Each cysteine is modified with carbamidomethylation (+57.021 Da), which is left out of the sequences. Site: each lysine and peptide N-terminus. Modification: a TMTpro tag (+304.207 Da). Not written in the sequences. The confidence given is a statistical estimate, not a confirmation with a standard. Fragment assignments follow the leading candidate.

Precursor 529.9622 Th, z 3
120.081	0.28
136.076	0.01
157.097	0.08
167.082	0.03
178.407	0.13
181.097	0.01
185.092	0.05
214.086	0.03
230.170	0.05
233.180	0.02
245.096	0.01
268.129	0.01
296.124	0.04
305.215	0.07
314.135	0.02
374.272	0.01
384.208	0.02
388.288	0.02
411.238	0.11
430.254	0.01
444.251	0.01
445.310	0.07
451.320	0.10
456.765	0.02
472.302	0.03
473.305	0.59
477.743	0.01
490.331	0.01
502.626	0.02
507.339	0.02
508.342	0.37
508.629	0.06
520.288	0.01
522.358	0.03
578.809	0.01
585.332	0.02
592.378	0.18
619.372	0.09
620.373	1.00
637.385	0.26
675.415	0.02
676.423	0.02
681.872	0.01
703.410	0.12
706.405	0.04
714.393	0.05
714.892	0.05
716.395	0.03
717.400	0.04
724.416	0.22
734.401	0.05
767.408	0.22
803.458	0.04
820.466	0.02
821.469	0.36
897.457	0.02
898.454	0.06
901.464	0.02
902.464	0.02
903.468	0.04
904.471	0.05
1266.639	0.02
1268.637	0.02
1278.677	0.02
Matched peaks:
* 451.320 = y1
* 508.342 = y2
* 637.385 = y3
* 724.416 = y4
* 821.469 = y5
* 411.238 = y5 2+
* 473.305 = b2
* 620.373 = b3
* 767.408 = b4
* 490.331 = y2-H2O
* 619.372 = y3-H2O
* 706.405 = y4-H2O
* 803.458 = y5-H2O
* 703.410 = b4-CH4SO
* 374.272 = a1
* 445.310 = a2
* 592.378 = a3
* 508.629 = precursor-CH4SO 3+
* 157.097 = int. PS-CO
* 167.082 = int. PS-H2O
* 185.092 = int. PS
* 245.096 = int. M[+15.9949]P
* 296.124 = int. PSE-H2O
* 314.135 = int. PSE
* 120.081 = immonium F
* 305.215 = cleaved tag
Possible sequences: {"PAFM[+15.9949]PSEGK": "99%"}
Mods: oxidation on M4; Elemental formula: C59[13C]14H116N12[15N]4O20S; Calculated monoisotopic mass: 1586.8624 Da; Share of listed intensity explained: 81%; Bond coverage: 7 of 8; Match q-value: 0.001

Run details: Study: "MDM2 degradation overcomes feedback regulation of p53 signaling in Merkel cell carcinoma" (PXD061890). The sample analysed here came from Homo sapiens. Digestion protease: trypsin. Which instrument and fragmentation? Orbitrap Fusion Lumos and HCD.